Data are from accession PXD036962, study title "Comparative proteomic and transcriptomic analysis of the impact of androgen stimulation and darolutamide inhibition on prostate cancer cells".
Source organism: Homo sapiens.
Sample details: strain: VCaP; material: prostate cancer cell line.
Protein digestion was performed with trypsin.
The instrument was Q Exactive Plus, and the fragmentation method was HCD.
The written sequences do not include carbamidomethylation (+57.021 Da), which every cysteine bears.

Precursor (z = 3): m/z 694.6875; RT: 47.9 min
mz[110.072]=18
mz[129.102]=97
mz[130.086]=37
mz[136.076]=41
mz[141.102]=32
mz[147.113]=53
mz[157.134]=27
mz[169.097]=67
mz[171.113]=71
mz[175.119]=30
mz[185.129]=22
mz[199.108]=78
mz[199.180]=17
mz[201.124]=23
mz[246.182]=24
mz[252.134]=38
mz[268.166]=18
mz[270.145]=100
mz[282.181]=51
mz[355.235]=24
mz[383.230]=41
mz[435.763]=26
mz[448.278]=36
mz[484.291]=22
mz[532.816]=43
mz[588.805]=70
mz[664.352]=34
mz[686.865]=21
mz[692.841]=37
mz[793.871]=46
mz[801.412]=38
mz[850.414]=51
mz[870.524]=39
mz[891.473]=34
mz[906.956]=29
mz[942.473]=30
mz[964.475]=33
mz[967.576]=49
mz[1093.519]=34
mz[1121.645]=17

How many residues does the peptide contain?
Residues: 18.

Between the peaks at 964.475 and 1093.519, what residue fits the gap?
Taking the difference yields 129.044, in agreement with glutamate (E), residue mass 129.043.

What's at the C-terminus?
K (lysine).

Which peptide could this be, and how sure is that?
TPALISDYKEYHTDTTVK 99%

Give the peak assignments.
| m/z | ion |
|---|---|
| 270.145 | b3 |
| 129.102 | y1-18 |
| 199.108 | b2 |
| 171.113 | a2 |
| 169.097 | internal PA |
| 147.113 | y1 |
| 282.181 | internal PAL |
| 850.414 | y14^2 |
| 793.871 | y13^2 |
| 383.230 | b4 |
| 136.076 | imm Y |
| 801.412 | y7 |
| 252.134 | b3-18 |
| 692.841 | y11^2 |
| 130.086 | y1-17 |
| 448.278 | y4 |
| 1093.519 | y9 |
| 664.352 | y6 |
| 964.475 | y8 |
| 141.102 | internal PA-28 |
| 942.473 | y16^2 |
| 906.956 | y15^2 |
| 157.134 | internal AL-28 |
| 246.182 | y2 |
| 355.235 | a4 |
| 201.124 | internal IS |
| 185.129 | internal AL |
| 110.072 | imm H |

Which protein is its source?
DNA topoisomerase 2-beta (TOP2B, Q02880), residues 971 to 988.

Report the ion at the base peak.
m/z: 270.145 | Ion: b3 | Description: the first 3 residues (TPA), charge 1+

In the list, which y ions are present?
y1, y2, y4, y6, y7, y8, y9, y11, y13, y14, y15 and y16.

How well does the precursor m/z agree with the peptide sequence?
Error +4.3 ppm vs. calculated m/z 694.6845.